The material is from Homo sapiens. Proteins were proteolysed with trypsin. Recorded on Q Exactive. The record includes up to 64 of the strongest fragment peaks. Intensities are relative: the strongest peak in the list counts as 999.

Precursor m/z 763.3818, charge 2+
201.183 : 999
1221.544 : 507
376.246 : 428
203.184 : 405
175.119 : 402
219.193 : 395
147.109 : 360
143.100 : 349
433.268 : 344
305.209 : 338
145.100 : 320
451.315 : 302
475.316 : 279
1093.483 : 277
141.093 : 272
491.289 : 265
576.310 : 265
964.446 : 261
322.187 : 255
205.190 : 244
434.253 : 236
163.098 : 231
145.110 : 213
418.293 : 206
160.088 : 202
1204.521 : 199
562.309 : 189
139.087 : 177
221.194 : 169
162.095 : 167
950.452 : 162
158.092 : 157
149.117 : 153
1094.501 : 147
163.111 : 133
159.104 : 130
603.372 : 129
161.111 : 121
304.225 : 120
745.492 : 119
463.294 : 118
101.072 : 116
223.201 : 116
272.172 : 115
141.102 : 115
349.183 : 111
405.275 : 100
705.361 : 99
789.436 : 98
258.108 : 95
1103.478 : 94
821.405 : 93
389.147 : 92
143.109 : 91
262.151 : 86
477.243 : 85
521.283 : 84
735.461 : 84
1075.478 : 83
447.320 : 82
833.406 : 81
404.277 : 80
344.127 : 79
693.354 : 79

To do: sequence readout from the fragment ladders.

Precursor m/z = 763.3818, charge = 2+, neutral mass = 1524.749 Da.

y-ion series, C-terminus onward, starting at 19.018 (water plus a proton):
y1 175.119: +156.101 = R
y2 262.151: +87.032 = S
y3 349.183: +87.032 = S
y4 477.243: +128.060 = Q
y5 576.310: +99.067 = V
y6 705.361: +129.051 = E
y7 833.406: +128.045 = Q
y8 964.446: +131.040 = M
y9 1093.483: +129.037 = E
Final y -> MH+: 432.27 = Q with the terminal +304.21

b series from the N-terminal end, starting value H+ (1.007):
b1 433.268: +432.261 = Q with the terminal +304.21
b2 562.309: +129.041 = E
b3 693.354: +131.045 = M
b4 821.405: +128.051 = Q
b5 950.452: +129.047 = E

Matched peptide: [+304.2054]-QEMQEVQSSR. Calculated mass: 1524.751 Da.

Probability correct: 99%
Assignments:
101.072 → imm. Q
158.092 → y_1-NH3
175.119 → y_1
262.151 → y_2
349.183 → y_3
389.147 → int. EMQ
405.275 → a_1
433.268 → b_1
477.243 → y_4
562.309 → b_2
576.310 → y_5
693.354 → b_3
705.361 → y_6
821.405 → b_4
833.406 → y_7
950.452 → b_5
964.446 → y_8
1075.478 → y_9-H2O
1093.483 → y_9